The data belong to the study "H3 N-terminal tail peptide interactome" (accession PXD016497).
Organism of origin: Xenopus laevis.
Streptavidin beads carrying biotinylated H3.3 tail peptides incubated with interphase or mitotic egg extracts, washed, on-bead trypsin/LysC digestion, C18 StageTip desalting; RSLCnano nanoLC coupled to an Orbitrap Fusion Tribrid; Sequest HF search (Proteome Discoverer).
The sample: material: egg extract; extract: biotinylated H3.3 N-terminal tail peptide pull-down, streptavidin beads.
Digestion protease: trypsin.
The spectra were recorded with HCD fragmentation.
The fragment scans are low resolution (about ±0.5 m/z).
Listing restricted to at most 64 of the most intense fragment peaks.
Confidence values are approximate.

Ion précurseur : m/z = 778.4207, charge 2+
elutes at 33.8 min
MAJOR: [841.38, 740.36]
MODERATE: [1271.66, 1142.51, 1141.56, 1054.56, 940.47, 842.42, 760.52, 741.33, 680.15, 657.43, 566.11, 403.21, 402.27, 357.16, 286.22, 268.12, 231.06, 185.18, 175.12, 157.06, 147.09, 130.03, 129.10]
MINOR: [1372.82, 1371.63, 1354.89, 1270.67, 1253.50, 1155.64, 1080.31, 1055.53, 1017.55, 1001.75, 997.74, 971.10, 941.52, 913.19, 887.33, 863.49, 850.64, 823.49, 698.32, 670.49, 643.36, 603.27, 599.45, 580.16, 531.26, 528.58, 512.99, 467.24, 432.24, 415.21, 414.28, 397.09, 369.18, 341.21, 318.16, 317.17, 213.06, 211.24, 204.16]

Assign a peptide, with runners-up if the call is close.
ALTESNVTPGGTAPIK (confidence 99%)

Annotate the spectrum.
y8: 740.36
y9: 841.38
y8 M+1: 741.33
y1-H2O: 129.10
y3: 357.16
y9 M+1: 842.42
y12: 1141.56
y10: 940.47
y11: 1054.56
y1: 147.09
b2: 185.18
a2: 157.06
y12 M+1: 1142.51
b3-H2O: 268.12
b3: 286.22
y11 M+1: 1055.53
y13: 1270.67
y7: 643.36
b4-H2O: 397.09
y10 M+1: 941.52
y14: 1371.63
b4: 415.21
b7-NH3: 698.32
y14 M+1: 1372.82

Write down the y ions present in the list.
y1, y3, y7, y8, y9, y10, y11, y12, y13 and y14.

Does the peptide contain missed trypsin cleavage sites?
Zero.

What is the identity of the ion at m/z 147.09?
The signal at m/z 147.09 corresponds to y1, namely the last residue (K), charge 1+.

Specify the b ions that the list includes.
b2, b3 and b4.